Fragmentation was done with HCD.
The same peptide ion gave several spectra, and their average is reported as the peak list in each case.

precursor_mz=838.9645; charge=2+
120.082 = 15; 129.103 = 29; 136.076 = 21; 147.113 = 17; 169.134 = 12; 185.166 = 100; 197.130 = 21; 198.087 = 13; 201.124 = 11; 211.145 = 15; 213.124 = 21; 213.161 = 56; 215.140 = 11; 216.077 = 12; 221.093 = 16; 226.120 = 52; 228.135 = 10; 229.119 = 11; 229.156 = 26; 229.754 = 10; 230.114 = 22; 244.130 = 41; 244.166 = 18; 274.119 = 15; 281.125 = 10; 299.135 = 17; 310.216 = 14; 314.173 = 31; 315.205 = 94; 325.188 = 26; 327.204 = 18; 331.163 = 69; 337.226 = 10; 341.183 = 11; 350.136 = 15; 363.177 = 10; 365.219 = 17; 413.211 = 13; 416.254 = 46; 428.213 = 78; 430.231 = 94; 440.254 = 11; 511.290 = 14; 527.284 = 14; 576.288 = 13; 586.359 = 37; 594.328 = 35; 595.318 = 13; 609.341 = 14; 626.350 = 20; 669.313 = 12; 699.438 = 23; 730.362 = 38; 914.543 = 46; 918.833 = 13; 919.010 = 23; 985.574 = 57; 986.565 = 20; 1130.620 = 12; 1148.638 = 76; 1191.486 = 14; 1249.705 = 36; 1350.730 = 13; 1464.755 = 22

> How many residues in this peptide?
The peptide is 16 residues long.

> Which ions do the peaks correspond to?
a2: 185.166
int. INTT: 430.231
y3: 315.205
y10: 985.574
b2: 213.161
y4: 416.254
y9: 914.543
y6: 586.359
y12: 1249.705
y1-H2O: 129.103
y7: 699.438
y14: 1464.755
imm(Y): 136.076
int. LT-H2O: 197.130
y10 isotope: 986.565
b3: 327.204
y1: 147.113
b5-H2O: 511.290
y13: 1350.730
int. LT: 215.140
y2-NH3: 201.124
int. IN: 228.135

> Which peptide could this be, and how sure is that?
VINTTYASQIGLTPAK
Confidence in the match: very high

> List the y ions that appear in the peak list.
y1, y3, y4, y6, y7, y9, y10, y12, y13 and y14.

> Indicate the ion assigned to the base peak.
The peak at m/z 185.166 comes from a2, that is, the first 2 residues (VI), charge 1+, minus CO.

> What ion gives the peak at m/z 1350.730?
m/z 1350.730 is labelled y13, which refers to the last 13 residues (TTYASQIGLTPAK), charge 1+.